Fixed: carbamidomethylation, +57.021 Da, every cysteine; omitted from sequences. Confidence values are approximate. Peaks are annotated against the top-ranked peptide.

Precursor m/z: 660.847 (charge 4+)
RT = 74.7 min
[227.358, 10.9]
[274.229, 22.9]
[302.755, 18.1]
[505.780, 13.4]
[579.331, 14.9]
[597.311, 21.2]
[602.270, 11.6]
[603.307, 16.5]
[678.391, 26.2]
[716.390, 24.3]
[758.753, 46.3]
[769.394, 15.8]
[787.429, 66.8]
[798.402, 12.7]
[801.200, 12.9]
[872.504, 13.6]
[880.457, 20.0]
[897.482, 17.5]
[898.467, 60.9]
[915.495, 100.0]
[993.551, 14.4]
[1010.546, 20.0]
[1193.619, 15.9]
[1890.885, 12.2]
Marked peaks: y9-H2O++ = 505.780; b5 = 579.331; b11++ = 597.311; y5 = 603.307; b6 = 678.391; y6 = 716.390; y7 = 787.429; b15-NH3++ = 798.402; b8 = 880.457; y8-H2O = 897.482; y8-NH3 = 898.467; y8 = 915.495; b9 = 993.551; y9-H2O = 1010.546; b11 = 1193.619
First choice: KHEALVSDLEAFGNTIQALQEQAK
Chance of being right: 0.90
Molecular formula: C115H186N32O39
Theoretical neutral mass: 2639.3555 Da
Matched intensity: 73%
Cleavages seen: 9 of 23
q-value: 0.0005
Protein: Spectrin alpha chain (alpha-Spec, P13395)
Species: Drosophila melanogaster
Observed mass: 2639.359 Da

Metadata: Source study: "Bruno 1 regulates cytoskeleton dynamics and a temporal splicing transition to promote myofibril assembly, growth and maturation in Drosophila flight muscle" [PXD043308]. Sample origin: Drosophila melanogaster. Conditions of this sample: material: flight muscle. The digest was prepared with trypsin. Instrument used: Q Exactive HF. Fragmentation used: HCD.